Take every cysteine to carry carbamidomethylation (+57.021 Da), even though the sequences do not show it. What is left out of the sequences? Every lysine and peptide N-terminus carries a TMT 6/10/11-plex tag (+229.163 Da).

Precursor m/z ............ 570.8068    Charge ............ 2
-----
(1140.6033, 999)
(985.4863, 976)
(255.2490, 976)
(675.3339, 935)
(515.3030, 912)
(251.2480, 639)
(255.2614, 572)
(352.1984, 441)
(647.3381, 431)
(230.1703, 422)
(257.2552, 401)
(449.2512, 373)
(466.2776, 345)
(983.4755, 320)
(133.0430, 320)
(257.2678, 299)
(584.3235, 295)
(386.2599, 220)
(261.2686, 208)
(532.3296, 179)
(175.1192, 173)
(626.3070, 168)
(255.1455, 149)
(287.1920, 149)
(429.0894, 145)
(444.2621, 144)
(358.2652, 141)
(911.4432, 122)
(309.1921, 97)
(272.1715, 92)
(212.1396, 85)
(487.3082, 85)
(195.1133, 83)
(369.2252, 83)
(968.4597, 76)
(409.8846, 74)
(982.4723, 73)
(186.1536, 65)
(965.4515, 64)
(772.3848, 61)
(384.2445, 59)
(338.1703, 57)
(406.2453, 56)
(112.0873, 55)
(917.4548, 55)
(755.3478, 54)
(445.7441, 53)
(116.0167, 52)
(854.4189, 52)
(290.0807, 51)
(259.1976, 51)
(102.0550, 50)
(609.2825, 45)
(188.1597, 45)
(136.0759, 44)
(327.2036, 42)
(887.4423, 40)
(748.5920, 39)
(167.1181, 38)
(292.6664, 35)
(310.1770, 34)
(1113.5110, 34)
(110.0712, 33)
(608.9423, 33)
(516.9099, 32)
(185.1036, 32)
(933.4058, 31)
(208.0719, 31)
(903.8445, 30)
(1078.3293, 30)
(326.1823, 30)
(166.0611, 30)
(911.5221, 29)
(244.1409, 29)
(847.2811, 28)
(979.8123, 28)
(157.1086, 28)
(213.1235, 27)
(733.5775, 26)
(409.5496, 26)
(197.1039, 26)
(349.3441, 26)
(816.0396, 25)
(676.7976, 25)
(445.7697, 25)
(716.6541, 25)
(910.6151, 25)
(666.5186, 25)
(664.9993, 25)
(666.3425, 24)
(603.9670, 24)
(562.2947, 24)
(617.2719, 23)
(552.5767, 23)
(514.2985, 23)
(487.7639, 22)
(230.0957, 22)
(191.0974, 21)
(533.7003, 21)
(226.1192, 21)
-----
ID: GVECPPPR
Certainty: near certain
Chemical formula: C46[13C]4H82N13[15N]O14S | Calculated monoisotopic mass: 1139.5960 Da | Share of listed intensity explained: 47% | Cleavages seen: 7 of 7 | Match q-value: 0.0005 | Stretches of unproven order: none
Annotation: Imm-E = 102.0550, Imm-R-NH3 = 112.0873, Imm-C(cam) = 133.0430, y1-H2O = 157.1086, y1 = 175.1192, tag ion = 230.1703, y2-NH3 = 255.1455, a1 = 259.1976, y2 = 272.1715, b1 = 287.1920, y3-NH3 = 352.1984, a2 = 358.2652, y3 = 369.2252, b2 = 386.2599, y4-NH3 = 449.2512, y4 = 466.2776, a3 = 487.3082, b3 = 515.3030, parent-NH3++ = 562.2947, y5-NH3 = 609.2825, y5 = 626.3070, a4 = 647.3381, b4 = 675.3339, y6 = 755.3478, b5 = 772.3848, y7 = 854.4189, parent = 1140.6033

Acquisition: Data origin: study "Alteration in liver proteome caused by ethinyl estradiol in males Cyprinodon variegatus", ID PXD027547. Source species: Cyprinodon variegatus. Conditions of this sample: run type: fraction series; material: liver; sex: male; TMT mix: 5 ethinyl estradiol 100 ng/L pools and 5 solvent control (DMSO) pools; time: 7 days exposure. Proteolysis was carried out with trypsin. Spectrometer: LTQ Orbitrap Elite.